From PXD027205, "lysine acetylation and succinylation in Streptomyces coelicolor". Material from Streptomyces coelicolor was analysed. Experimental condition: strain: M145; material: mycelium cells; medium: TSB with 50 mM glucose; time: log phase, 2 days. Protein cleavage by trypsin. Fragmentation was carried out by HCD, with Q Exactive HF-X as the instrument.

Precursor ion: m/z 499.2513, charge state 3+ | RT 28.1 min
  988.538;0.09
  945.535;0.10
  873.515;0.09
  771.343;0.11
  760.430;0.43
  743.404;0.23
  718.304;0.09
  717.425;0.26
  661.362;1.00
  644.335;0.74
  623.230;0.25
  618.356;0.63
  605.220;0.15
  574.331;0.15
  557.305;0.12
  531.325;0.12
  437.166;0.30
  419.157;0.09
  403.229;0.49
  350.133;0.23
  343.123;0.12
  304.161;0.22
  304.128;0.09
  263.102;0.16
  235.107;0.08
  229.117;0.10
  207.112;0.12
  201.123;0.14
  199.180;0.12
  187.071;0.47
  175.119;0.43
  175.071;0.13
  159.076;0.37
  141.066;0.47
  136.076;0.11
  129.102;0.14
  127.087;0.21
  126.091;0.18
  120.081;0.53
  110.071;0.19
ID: ADSSFDIVSK(+43.01)VER
P(correct): 90%
Molecular formula: C63H102N18O24 | Precursor mass error: +0.4 ppm | Cleavages seen: 9 of 12 | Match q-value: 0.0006 | Observed mass: 1494.732 Da
Assigned peaks:
175.119 → y1
304.161 → y2
403.229 → y3
574.331 → y4
661.362 → y5
760.430 → y6
873.515 → y7
988.538 → y8
187.071 → b2
623.230 → b6
557.305 → y4-NH3
644.335 → y5-NH3
743.404 → y6-NH3
343.123 → b4-H2O
605.220 → b6-H2O
718.304 → b7-H2O
159.076 → a2
175.071 → internal SS
201.123 → internal DI-CO
207.112 → internal SF-CO
229.117 → internal DI
235.107 → internal SF
263.102 → internal FD
350.133 → internal SFD
437.166 → internal DSSF
120.081 → Imm-F